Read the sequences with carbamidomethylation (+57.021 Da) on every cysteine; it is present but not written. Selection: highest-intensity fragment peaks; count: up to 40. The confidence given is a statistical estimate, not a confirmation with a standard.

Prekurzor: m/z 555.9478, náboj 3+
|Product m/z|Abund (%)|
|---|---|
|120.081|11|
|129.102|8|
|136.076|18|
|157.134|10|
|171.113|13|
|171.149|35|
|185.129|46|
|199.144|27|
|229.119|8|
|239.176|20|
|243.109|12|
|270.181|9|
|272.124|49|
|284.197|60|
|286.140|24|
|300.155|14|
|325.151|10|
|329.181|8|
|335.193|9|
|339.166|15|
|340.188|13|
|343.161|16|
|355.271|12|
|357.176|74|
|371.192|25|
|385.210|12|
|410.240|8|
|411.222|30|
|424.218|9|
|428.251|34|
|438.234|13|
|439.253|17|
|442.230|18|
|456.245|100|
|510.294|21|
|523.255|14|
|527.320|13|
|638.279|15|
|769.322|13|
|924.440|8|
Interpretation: VVNQLLTEMDGMTSK
Est. probability: 0.90
PTMs: none
Calculated monoisotopic mass: 1664.8113 Da
Error: +6.1 ppm
Backbone bonds with an ion: 5 of 14
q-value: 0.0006
Source protein: CDC48 protein (SMACR_00109, A0A8S8ZNS3)
Taxon: Sordaria macrospora
Measured neutral mass: 1664.822 Da
Annotated peaks: 129.102 = y1-H2O | 171.149 = a2 | 199.144 = b2 | 335.193 = y3 | 424.218 = b4-NH3 | 523.255 = y5 | 638.279 = y6 | 769.322 = y7

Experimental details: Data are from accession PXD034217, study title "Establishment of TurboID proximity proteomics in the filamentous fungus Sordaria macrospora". Species of origin: Sordaria macrospora. Sample details: material: mycelium; medium: Sordaria Westergaard's medium with 50 nM biotin and 40 mg/L arginine; time: 4 days growth; treatment: biotin boost 10 µM, 30 min; extract: biotin affinity purification (Strep-Tactin). The digesting enzyme was trypsin. Instrument = Q Exactive HF. The software merged each recognised isotope cluster into one peak at charge 1.